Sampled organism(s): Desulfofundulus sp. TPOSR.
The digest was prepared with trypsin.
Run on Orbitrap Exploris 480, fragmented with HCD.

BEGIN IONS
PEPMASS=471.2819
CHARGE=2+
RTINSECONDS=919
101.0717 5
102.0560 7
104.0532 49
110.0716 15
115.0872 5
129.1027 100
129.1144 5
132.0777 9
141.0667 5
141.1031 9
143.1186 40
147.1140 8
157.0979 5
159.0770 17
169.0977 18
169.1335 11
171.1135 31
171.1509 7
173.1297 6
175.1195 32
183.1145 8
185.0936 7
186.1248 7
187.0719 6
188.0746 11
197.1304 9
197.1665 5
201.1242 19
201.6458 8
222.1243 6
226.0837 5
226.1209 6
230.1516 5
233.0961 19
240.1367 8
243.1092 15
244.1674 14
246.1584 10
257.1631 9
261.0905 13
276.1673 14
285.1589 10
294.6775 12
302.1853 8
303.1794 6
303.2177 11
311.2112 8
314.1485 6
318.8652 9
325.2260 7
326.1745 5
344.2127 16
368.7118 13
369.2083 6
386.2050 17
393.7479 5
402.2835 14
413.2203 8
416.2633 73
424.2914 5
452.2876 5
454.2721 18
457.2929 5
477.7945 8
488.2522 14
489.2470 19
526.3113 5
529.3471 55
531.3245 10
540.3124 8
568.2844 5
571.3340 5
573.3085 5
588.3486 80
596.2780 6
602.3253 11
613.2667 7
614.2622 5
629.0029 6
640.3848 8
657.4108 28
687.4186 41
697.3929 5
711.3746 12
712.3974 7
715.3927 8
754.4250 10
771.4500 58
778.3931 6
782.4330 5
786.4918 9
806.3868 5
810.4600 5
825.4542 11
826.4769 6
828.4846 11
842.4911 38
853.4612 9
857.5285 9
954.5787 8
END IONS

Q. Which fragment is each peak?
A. 416.2633 y4; 771.4500 y7; 529.3471 y5; 143.1186 a2; 842.4911 y8; 175.1195 y1; 171.1135 b2; 657.4108 y6; 825.4542 y8-17; 285.1589 b3; 246.1584 y2; 754.4250 y7-17; 257.1631 a3; 413.2203 b4; 640.3848 y6-17; 314.1485 internal-ANQ; 101.0717 imm(Q); 526.3113 b5; 129.1144 imm(R)

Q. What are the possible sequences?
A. VANQLGIAR 0.99